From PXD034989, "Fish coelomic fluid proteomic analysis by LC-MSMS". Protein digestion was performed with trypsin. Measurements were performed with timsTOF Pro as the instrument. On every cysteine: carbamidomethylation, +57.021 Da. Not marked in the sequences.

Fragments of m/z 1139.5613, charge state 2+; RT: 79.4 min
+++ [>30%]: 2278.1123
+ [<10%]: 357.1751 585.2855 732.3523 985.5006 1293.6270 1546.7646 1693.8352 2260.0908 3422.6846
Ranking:
  DIQLDFPGVPGHLDAAVECPK (0.60)
Precursor neutral mass: 2277.108 Da
Marked peaks: [(2278.1123, "precursor"), (1546.7646, "y15"), (1693.8352, "y16"), (732.3523, "b6"), (1293.6270, "y12"), (985.5006, "b9"), (585.2855, "b5"), (357.1751, "b3")]